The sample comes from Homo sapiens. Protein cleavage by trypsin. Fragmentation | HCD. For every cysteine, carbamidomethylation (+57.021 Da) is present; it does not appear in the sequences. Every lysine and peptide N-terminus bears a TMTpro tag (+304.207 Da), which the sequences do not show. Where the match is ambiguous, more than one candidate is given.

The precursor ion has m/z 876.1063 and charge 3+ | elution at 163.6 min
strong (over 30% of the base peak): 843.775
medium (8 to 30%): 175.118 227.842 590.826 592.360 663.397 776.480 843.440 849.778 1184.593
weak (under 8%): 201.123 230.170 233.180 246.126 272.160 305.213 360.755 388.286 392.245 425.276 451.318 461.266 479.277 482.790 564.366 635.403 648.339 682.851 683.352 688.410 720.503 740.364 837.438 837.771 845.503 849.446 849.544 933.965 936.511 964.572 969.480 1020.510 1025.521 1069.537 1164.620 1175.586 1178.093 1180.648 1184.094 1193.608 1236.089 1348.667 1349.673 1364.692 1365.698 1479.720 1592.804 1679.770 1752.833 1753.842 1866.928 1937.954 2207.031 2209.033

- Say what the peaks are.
  y1 at 175.118, y3 at 720.503, y3(2+) at 360.755, y4 at 849.544, y4(2+) at 425.276, y5 at 964.572, y5(2+) at 482.790, y7 at 1180.648, y7(2+) at 590.826, y8(2+) at 648.339, b1 at 392.245, b2 at 479.277, b3 at 592.360, b4 at 663.397, b5 at 776.480, b6 at 936.511, b8 at 1164.620, y9-H3PO4 at 1364.692, y9-H3PO4(2+) at 682.851, y10-H3PO4 at 1479.720, y10-H3PO4(2+) at 740.364, y11-H3PO4 at 1592.804, y12-H3PO4 at 1752.833, y15-H3PO4(2+) at 1025.521, b2-H2O at 461.266, b10-H3PO4 at 1348.667, b13-H3PO4 at 1679.770, a3 at 564.366, a4 at 635.403, parent-H3PO4(3+) at 843.440, internal SL at 201.123, internal SLA at 272.160, intact tag at 305.213, y9-H3PO4(2+) iso1 at 683.352, b10-H3PO4 iso1 at 1349.673, y9-H3PO4 iso1 at 1365.698, y12-H3PO4 iso1 at 1753.842

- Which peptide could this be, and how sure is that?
  * SSLALCLDS(+79.97)DSEDELKR - very high, 99%

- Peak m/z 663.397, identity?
  m/z 663.397 = b4; the first 4 residues (SSLA), charge 1+.

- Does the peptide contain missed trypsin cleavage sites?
  1 found, after K16.

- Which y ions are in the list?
  y1, y3, y4, y5, y7 and y8.

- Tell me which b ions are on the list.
  b1, b2, b3, b4, b5, b6 and b8.